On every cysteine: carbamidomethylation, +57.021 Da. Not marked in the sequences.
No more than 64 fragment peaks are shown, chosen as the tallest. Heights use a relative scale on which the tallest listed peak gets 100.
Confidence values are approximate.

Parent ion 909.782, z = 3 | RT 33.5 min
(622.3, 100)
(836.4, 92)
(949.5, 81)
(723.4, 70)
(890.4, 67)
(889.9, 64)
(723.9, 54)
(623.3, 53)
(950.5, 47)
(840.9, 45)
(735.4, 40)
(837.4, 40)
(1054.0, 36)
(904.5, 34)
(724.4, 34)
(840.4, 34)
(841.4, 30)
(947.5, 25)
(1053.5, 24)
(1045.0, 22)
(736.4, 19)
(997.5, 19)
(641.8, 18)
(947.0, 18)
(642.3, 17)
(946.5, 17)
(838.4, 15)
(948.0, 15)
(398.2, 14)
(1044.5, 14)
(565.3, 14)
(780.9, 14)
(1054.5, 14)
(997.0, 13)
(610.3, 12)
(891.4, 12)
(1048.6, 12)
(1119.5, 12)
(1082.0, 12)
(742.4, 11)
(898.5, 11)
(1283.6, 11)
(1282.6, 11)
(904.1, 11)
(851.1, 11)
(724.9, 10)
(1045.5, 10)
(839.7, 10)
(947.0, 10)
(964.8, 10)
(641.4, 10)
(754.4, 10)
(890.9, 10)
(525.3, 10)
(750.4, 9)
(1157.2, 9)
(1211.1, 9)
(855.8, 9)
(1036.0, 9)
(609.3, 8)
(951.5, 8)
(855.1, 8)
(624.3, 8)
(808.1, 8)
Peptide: ASSSSLEKSYELPDGQVITIGNERF (confidence 0.90)
Modified residues: none
Chemical formula: C118H187N31O43
Monoisotopic mass: 2726.3399 Da
Neutral mass: 2726.324 Da
Cleavage: one end was not made by the enzyme
Stretches of unproven order: A1-L12, P13-Q16, N22-F25
Assignments:
  622.3 y5
  836.4 y7
  949.5 y8
  723.4 y13(2+)
  889.9 b17(2+)
  623.3 y5 iso1
  950.5 y8 iso1
  735.4 y6
  837.4 y7 iso1
  1054.0 b20(2+)
  840.4 b16(2+)
  736.4 y6 iso1
  997.5 b19(2+)
  641.8 b12(2+)
  946.5 b18(2+)
  565.3 y4
  1048.6 y9
  1082.0 b21(2+)
  1283.6 b12 iso1
  1282.6 b12
  904.1 p-H2O(3+)

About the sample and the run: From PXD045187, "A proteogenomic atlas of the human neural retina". Biological source: Homo sapiens. Sample conditions: material: neural retina; clinical group: healthy (no visual impairment). The proteins underwent chymotrypsin digestion. Acquired on timsTOF Pro 2. Expect fragment mass errors of up to 0.5 m/z.